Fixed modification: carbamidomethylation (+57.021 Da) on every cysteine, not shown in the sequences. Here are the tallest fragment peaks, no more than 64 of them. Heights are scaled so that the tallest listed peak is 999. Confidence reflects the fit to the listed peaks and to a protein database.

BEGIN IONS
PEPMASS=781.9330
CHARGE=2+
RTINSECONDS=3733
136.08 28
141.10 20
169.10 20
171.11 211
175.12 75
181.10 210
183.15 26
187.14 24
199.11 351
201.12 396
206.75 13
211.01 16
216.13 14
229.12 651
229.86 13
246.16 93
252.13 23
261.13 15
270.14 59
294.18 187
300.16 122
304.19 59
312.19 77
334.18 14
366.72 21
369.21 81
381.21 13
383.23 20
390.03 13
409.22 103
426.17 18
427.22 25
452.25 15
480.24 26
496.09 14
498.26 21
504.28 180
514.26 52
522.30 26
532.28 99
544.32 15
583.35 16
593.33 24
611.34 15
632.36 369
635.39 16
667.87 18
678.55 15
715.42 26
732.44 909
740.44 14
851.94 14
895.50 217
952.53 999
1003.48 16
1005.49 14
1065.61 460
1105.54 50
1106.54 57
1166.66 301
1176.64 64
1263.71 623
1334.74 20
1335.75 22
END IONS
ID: DLAPTLGYPLLYAR
Certainty: 99%
Alternative assignments: none
Modifications: none
Elemental formula: C74H115N17O20
Monoisotopic mass: 1561.8504 Da
Mass error: +0.7 ppm
Backbone bonds with an ion: 12 of 13
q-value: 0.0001
From protein: Sll1528 protein (sll1528, P74358)
Precursor neutral mass: 1561.851 Da
Peak identities: Imm-Y 136.08; int. AP-CO 141.10; int. AP 169.10; int. LG 171.11; y1 175.12; int. PT-H2O 181.10; int. PT 199.11; a2 201.12; b2 229.12; y2 246.16; int. APT-H2O 252.13; int. YP 261.13; int. APT 270.14; int. PTL-H2O 294.18; b3 300.16; int. PTL 312.19; int. LGY 334.18; int. PTLG 369.21; int. LAPT 383.23; y3 409.22; b5-H2O 480.24; b5 498.26; y4 522.30; int. PTLGY 532.28; a6 583.35; b6-H2O 593.33; b6 611.34; y11 2+ 632.36; y5 635.39; y12 2+ 667.87; y6-NH3 715.42; y6 732.44; y7 895.50; y8 952.53; y9 1065.61; y10 1166.66; y11 1263.71; y12 1334.74; y12 iso1 1335.75

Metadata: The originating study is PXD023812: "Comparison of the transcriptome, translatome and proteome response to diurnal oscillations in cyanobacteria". The material is from Synechocystis sp. PCC 6803 substr. GT-I. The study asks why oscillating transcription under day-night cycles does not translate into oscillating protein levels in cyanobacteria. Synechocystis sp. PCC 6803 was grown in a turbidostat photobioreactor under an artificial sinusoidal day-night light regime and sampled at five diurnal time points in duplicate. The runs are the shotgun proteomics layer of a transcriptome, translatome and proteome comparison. Conditions of this sample: strain: PCC 6803 substrain GT-I; material: cells; medium: BG-11; setting: turbidostat photobioreactor, artificial day-night light regime, 7% CO2. For digestion, trypsin was used. Instrument: Q Exactive HF, HCD.